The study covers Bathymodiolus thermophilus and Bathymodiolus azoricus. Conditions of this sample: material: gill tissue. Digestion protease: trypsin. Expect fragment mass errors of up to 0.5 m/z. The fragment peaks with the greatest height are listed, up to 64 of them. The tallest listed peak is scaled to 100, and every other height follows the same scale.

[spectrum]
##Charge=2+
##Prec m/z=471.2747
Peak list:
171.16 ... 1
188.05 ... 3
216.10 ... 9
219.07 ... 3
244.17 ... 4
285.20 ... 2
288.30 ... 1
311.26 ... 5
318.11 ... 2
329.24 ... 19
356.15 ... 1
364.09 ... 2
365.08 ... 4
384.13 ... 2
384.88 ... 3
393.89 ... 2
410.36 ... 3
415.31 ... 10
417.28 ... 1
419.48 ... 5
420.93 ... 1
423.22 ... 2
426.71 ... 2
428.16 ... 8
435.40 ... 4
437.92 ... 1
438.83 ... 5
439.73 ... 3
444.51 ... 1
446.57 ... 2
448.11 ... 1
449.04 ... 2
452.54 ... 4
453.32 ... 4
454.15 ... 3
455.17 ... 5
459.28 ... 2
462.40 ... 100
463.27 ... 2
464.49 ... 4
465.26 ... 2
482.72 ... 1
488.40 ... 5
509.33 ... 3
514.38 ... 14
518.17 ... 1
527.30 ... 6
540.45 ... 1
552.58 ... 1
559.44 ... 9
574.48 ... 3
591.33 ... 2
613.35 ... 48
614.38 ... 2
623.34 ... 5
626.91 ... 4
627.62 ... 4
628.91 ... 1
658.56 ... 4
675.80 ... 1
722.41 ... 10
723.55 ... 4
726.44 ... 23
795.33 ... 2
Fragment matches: p-H2O 2+ = 462.40, y6 = 613.35, y7 = 726.44, b3 = 329.24, y5 = 514.38, y4 = 415.31, b2 = 216.10, b4 = 428.16, b5 = 527.30, b3-H2O = 311.26, y2-NH3 = 244.17, b5-H2O = 509.33, a2 = 188.05, y6 M+1 = 614.38
Matches:
1) NTIVVPGNK 0.99
Mods: none; Molecular formula: C41H72N12O13; Monoisotopic mass: 940.5342 Da; Error: +0.7 ppm; Bond coverage: 4 of 8; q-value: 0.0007